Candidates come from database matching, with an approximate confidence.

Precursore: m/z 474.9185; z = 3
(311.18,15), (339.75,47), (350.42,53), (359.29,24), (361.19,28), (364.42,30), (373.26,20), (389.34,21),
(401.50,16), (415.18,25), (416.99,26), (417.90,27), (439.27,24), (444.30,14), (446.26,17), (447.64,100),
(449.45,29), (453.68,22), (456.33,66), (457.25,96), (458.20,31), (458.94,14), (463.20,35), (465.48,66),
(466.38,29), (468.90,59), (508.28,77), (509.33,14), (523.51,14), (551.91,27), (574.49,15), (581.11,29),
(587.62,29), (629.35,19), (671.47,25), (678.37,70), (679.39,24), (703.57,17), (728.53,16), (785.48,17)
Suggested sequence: QFKEIVGLM[Oxidation]EGR, probability 0.99
Modifications: oxidation on M9
Mass error: -0.0 ppm
Backbone bonds with an ion: 5 of 11
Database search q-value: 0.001
Observed mass: 1421.734 Da
Stretches of unproven order: Q1-F2, K3-I5, G7-L8, E10-R12
Explained peaks: 339.75 = y(6)(2+), 361.19 = y(3), 364.42 = b(6)-H2O(2+), 373.26 = b(6)(2+), 389.34 = y(7)(2+), 449.45 = b(8)-H2O(2+), 468.90 = parent-H2O(3+), 508.28 = y(4), 509.33 = y(4) isotope, 574.49 = y(10)(2+), 629.35 = b(5)-NH3, 678.37 = y(6), 679.39 = y(6) isotope

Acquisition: Sample conditions: run type: fraction series; organism: Methanosaeta and Candidatus Velamenicoccus archaeovorus (enrichment culture); material: cells; medium: methanogenic medium with limonene as carbon source; fraction: gel slice 02. Protease for the digest: trypsin. Recorded with CID fragmentation (instrument: LTQ Orbitrap Velos). Fragments were measured at unit resolution, so match them within 0.5 m/z.